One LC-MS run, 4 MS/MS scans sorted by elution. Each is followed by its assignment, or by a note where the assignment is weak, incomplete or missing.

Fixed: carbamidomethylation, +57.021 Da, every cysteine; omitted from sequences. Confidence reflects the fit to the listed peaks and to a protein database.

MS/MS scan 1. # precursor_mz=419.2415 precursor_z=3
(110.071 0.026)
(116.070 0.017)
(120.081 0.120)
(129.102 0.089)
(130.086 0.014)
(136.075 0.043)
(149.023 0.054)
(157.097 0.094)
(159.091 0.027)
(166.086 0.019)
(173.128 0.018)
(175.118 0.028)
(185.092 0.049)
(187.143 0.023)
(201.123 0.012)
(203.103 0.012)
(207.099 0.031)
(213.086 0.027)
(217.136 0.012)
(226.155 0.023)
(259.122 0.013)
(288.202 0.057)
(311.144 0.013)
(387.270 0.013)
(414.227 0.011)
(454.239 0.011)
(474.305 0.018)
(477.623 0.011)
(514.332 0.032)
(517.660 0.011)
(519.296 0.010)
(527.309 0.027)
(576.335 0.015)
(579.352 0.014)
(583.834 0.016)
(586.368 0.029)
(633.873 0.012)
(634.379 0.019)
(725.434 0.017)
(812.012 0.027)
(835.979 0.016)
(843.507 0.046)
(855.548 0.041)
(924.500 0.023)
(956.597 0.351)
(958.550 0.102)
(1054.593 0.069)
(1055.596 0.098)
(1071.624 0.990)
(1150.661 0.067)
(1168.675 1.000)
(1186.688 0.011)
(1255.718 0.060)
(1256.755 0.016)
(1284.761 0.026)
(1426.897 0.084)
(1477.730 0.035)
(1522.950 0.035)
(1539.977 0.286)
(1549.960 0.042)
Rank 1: SPKLKNGLSQPS
Posterior probability: 0.40
Other candidates: none found
What each peak is: {"157.097": "b3++", "173.128": "internal-LS-CO", "185.092": "b2", "201.123": "internal-LS", "203.103": "y2", "226.155": "internal-PK", "527.309": "b10++", "576.335": "y11-NH3++", "725.434": "b7", "1054.593": "y10-NH3", "1071.624": "y10", "1150.661": "b11", "1168.675": "y11"}

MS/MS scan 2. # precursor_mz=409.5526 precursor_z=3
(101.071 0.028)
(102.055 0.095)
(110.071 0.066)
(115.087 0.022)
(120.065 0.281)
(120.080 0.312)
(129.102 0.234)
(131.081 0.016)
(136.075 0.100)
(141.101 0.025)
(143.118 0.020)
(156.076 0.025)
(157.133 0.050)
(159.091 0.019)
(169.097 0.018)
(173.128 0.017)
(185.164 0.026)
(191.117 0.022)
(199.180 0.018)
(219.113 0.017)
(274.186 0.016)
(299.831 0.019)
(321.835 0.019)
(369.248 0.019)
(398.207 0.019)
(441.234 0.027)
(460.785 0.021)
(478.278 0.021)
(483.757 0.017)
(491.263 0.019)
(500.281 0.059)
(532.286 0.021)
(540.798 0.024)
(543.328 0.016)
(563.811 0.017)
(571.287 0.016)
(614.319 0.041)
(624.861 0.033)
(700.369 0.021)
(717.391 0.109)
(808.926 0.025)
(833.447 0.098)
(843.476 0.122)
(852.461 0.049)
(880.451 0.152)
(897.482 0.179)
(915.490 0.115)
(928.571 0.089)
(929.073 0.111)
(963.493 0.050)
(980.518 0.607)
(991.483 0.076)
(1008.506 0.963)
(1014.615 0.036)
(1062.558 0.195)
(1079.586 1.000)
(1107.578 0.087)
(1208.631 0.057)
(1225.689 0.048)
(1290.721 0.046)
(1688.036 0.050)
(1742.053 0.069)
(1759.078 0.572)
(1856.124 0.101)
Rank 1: FARWRYQVT
Posterior probability: 0.95
Other candidates: none found
What each peak is: {"101.071": "imm Q", "102.055": "y1-H2O", "120.065": "y1", "120.080": "imm F", "136.075": "imm Y", "159.091": "imm W", "191.117": "a2", "219.113": "b2", "700.369": "b5-NH3", "717.391": "b5", "852.461": "a6", "880.451": "b6", "980.518": "a7", "991.483": "b7-NH3", "1008.506": "b7", "1062.558": "y8-NH3", "1079.586": "y8", "1107.578": "b8"}

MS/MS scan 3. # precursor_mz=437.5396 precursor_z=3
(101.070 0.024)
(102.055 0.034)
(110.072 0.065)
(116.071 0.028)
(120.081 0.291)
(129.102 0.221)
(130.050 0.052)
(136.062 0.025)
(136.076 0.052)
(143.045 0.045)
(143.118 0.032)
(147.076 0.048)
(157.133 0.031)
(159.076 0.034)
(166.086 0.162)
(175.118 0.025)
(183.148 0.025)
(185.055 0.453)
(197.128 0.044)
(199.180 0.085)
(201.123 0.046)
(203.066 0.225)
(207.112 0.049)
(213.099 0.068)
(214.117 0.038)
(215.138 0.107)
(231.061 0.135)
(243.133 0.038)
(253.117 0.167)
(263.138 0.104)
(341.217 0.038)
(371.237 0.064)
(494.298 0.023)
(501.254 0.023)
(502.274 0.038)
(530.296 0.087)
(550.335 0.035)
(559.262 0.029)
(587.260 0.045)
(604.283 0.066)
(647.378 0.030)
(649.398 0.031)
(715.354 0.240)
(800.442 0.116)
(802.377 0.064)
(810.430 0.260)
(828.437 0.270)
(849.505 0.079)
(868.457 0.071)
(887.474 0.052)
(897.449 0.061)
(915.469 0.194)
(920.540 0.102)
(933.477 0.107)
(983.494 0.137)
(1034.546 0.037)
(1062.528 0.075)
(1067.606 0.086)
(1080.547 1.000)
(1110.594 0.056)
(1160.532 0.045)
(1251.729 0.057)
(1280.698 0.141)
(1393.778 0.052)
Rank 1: DDPDRSMKLSF
Posterior probability: 0.95
Other candidates: none found
What each peak is: {"120.081": "imm F", "166.086": "y1", "203.066": "a2", "231.061": "b2", "253.117": "y2", "494.298": "y4", "587.260": "internal-PDRSM", "715.354": "internal-PDRSMK", "983.494": "y8", "1062.528": "y9-H2O", "1080.547": "y9"}

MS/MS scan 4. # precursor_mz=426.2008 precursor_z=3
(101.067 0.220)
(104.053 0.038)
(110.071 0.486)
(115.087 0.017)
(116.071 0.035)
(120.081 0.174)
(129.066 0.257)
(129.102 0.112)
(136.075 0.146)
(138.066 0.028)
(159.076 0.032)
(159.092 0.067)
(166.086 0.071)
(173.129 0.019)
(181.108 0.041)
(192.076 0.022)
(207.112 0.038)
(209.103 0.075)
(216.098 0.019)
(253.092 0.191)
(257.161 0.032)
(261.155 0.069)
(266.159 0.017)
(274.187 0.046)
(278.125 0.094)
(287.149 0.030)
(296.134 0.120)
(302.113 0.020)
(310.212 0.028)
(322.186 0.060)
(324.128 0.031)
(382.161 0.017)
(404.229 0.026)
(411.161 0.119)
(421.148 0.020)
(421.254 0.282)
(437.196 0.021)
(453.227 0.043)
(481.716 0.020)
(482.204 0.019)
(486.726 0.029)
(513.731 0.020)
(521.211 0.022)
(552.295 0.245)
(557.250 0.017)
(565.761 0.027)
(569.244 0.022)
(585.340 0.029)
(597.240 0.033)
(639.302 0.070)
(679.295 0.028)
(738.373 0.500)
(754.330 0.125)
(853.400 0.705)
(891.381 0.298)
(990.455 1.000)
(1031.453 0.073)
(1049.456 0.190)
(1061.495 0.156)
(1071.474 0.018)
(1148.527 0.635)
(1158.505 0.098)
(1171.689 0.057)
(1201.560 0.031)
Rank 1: GASAHDWMFRV
Posterior probability: 0.99
Other candidates: none found
What each peak is: {"104.053": "imm M", "110.071": "imm H", "120.081": "imm F", "129.066": "b2", "159.076": "internal-AS", "159.092": "imm W", "181.108": "internal-AH-CO", "209.103": "internal-AH", "216.098": "b3", "253.092": "internal-HD", "257.161": "y2-NH3", "274.187": "y2", "278.125": "internal-SAH-H2O", "296.134": "internal-SAH", "302.113": "internal-DW", "324.128": "internal-AHD", "404.229": "y3-NH3", "411.161": "internal-SAHD", "421.254": "y3", "486.726": "y7-H2O++", "521.211": "b6-H2O", "552.295": "y4", "565.761": "y9-H2O++", "738.373": "y5", "853.400": "y6", "990.455": "y7", "1061.495": "y8", "1148.527": "y9", "1201.560": "y10-H2O"}

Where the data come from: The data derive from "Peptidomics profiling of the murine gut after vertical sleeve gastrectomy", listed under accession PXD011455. The origin of the sample is Mus musculus. Tissue homogenised in 6M guanidine HCl, proteins precipitated with 80% acetonitrile, HLB micro-elution SPE, reduction and alkylation; nano and normal flow LC-MS/MS on Ultimate 3000 with Q Exactive Plus, data-dependent acquisition, intact peptide search. Experimental condition: extract: 80% acetonitrile supernatant, HLB solid phase extraction, reduced and alkylated peptides. The peptides were not produced by a protease digestion step.